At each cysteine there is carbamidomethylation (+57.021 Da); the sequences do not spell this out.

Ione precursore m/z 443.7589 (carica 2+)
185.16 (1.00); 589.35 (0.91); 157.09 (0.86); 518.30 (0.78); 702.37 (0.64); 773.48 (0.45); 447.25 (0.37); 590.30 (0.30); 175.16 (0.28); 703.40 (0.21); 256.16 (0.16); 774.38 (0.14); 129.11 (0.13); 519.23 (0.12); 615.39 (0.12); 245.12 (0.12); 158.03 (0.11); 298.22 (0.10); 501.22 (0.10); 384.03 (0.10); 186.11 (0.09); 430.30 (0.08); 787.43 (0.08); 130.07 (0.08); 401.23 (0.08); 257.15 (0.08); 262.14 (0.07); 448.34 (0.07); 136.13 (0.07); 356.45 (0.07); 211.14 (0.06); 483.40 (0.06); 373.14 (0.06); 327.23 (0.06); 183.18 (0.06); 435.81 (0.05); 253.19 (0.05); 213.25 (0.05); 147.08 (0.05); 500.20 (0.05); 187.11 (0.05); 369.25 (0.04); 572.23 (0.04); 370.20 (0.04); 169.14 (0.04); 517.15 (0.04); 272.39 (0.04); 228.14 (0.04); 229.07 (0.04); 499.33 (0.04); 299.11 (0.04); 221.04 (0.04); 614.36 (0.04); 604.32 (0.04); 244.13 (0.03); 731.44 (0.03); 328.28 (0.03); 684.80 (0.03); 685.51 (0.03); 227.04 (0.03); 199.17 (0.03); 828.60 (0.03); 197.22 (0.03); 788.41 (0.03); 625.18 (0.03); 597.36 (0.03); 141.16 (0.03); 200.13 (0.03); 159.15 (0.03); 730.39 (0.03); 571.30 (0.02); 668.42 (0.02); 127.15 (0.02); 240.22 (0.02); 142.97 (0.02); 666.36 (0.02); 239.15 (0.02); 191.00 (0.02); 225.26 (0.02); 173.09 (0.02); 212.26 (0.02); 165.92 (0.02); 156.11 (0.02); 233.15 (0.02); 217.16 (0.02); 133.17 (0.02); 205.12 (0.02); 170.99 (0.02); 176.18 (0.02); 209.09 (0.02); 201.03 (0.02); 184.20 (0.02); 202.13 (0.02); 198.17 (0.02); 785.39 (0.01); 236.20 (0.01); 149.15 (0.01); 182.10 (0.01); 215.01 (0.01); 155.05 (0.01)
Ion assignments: 175.16 y1; 262.14 y2; 447.25 y4; 518.30 y5; 589.35 y6; 702.37 y7; 773.48 y8; 185.16 b2; 298.22 b3; 369.25 b4; 244.13 y2-H2O; 245.12 y2-NH3; 430.30 y4-NH3; 501.22 y5-NH3; 571.30 y6-H2O; 157.09 a2 or y1-H2O; 448.34 y4 M+1; 519.23 y5 M+1; 590.30 y6 M+1; 703.40 y7 M+1; 774.38 y8 M+1
Candidate sequences: {"IALAAGQSR": "very high"}
Chemical formula: C37H67N13O12
Theoretical neutral mass: 885.5032 Da
Error: +0.0 ppm
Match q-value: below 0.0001
Source protein: Probable M18 family aminopeptidase 2 (apeB, I7FLC6)
Taxon: Mycolicibacterium smegmatis
Neutral mass: 885.503 Da

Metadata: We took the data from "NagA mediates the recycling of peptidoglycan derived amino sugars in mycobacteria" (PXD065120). In terms of species, the sample is from Mycolicibacterium smegmatis. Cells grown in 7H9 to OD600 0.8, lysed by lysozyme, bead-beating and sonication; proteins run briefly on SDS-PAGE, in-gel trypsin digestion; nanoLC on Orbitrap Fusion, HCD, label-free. Sample conditions: material: whole cells; medium: Middlebrook 7H9; time: mid-exponential phase (OD600 0.8); genotype: wild type. Protease: trypsin. Acquisition instrument: Orbitrap Fusion. Expect fragment mass errors of up to 0.5 m/z.